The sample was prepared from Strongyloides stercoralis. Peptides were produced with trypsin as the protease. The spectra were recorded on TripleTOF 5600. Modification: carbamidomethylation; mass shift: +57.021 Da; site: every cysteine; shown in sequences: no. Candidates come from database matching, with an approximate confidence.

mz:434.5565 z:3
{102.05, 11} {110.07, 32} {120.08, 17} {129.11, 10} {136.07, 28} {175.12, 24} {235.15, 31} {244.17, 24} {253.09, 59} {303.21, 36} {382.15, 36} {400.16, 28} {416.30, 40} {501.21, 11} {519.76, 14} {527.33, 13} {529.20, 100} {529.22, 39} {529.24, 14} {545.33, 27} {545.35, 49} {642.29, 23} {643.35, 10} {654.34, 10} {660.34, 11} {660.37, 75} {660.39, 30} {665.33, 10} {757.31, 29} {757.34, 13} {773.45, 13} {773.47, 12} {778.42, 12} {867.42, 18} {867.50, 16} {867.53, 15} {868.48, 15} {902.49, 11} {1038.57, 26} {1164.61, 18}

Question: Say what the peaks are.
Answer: {"y1 +R": 175.12, "y2 +K": 303.21, "y3 +L": 416.30, "y4 +E": 545.35, "y5 +D": 660.37, "y6 +I": 773.45, "y7 +E": 902.49, "y9 +DF": 1164.61, "b2 +HD": 253.09, "b3 +F": 400.16, "b4 +E": 529.20, "b5 +I": 642.29, "b6 +D": 757.31, "y4-18": 527.33, "y5-17": 643.35, "b3-18": 382.15, "a4": 501.21, "immonium E": 102.05, "immonium H": 110.07, "immonium F": 120.08}

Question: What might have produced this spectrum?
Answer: HDFEIDELKR (confidence 0.99)